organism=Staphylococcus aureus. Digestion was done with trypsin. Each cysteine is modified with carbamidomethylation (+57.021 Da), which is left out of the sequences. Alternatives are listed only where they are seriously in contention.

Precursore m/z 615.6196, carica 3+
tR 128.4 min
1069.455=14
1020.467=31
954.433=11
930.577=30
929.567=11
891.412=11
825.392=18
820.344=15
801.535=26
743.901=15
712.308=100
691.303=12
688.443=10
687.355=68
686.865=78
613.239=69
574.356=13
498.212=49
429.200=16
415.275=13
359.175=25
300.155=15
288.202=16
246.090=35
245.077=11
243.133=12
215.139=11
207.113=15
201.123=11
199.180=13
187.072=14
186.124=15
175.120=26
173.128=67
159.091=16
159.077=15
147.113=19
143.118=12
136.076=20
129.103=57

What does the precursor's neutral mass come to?
1843.837 Da, the result of (m/z minus 1.00728) times 3.

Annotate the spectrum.
136.076 [imm(Y)], 173.128 [a2], 175.120 [y1], 186.124 [GK internal], 201.123 [b2], 215.139 [EI-CO internal], 243.133 [EI internal], 245.077 [DE internal], 498.212 [y3], 613.239 [y4], 712.308 [y5], 825.392 [y6], 891.412 [b8], 954.433 [y7], 1020.467 [b9], 1069.455 [y8]

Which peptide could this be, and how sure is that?
SIGKQDFDEIVDYCR [very strong]

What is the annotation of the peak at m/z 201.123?
The ion b2 gives the peak at m/z 201.123; it corresponds to the first 2 residues (SI), charge 1+.

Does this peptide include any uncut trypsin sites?
Missed after K4; count 1.